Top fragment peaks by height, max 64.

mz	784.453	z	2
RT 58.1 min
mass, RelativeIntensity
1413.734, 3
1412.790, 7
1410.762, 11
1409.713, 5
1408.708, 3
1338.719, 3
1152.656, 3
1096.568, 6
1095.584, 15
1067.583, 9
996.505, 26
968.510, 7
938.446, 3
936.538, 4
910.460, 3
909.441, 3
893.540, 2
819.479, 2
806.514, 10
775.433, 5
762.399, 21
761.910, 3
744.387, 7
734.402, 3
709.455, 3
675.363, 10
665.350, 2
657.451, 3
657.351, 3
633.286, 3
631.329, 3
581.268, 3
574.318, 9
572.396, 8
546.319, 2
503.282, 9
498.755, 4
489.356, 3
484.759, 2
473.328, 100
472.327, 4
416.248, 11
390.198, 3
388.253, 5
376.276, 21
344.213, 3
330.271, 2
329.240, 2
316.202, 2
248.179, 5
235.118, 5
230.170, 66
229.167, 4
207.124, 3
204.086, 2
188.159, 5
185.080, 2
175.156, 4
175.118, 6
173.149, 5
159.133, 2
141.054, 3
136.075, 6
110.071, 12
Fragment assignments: {"y1": 376.276, "y2": 473.328, "y3": 572.396, "y4": 709.455, "y5": 806.514, "y6": 893.540, "y9": 1152.656, "b1": 416.248, "b2": 503.282, "b3": 574.318, "b4": 675.363, "b5": 762.399, "b7": 996.505, "b7(2+)": 498.755, "b8": 1095.584, "b4-H2O": 657.351, "b5-H2O": 744.387, "a1": 388.253, "a3": 546.319, "a5": 734.402, "a7": 968.510, "a8": 1067.583, "internal PH-CO": 207.124, "internal PH": 235.118, "H immonium": 110.071, "tag ion": 230.170}
Plausible peptides:
- (+229.16)-WSATSPHVPK(+229.16) (prob. 0.99)
Modified residues: a TMT 6/10/11-plex tag on the N-terminus and a TMT 6/10/11-plex tag on K10; Theoretical neutral mass: 1566.8924 Da; Matched intensity: 73%; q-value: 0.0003; Species: Bos taurus; Precursor neutral mass: 1566.891 Da; Stretches of unproven order: none

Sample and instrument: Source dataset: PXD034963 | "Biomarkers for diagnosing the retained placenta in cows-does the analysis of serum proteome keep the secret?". The biological source of the sample is Bos taurus. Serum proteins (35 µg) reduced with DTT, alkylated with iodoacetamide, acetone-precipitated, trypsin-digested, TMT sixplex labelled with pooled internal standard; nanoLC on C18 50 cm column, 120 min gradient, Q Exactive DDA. Recorded for this sample: material: serum; time: 12-24 h after calving; mixed groups: retained placenta and physiologic puerperium samples plus pooled internal standard. Peptides were produced with trypsin as the protease. MS used: Q Exactive.